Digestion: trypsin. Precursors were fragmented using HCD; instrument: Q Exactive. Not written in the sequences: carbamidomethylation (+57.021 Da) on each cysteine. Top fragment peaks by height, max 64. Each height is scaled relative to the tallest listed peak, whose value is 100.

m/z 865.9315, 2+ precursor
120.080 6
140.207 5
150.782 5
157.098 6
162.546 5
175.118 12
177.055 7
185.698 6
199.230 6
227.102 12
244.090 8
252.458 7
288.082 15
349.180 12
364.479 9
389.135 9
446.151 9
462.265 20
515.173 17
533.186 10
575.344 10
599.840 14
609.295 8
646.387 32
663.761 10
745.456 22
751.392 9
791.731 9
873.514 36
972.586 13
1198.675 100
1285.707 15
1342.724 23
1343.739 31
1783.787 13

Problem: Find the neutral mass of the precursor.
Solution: Neutral mass = 2 × (m/z − 1.00728) = 1729.848 Da.

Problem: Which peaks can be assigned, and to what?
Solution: 175.118 = y1 +R, 349.180 = y3 +SS, 462.265 = y4 +L, 575.344 = y5 +I, 646.387 = y6 +A, 745.456 = y7 +V, 873.514 = y8 +Q, 972.586 = y9 +V, 1198.675 = y11 +PE, 599.840 = y11(2+), 1285.707 = y12 +S, 1342.724 = y13 +G, 288.082 = b3 +DGD, 389.135 = b4 +T, 446.151 = b5 +G, 533.186 = b6 +S, 515.173 = b6-H2O, 227.102 = internal PE, 1343.739 = y13 M+1

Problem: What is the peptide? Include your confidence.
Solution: DGDTGSPEVQVAILSSR - almost certain, 99%

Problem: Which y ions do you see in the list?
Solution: y1, y3, y4, y5, y6, y7, y8, y9, y11, y12 and y13.

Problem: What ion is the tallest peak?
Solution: The peak at m/z 1198.675 is assigned to y11, which represents the last 11 residues (PEVQVAILSSR), charge 1+.

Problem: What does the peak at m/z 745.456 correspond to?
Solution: What appears at m/z 745.456 is y7, namely the last 7 residues (VAILSSR), charge 1+.

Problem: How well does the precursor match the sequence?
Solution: The calculated m/z equals 865.9314; accordingly, the error equals +0.1 ppm.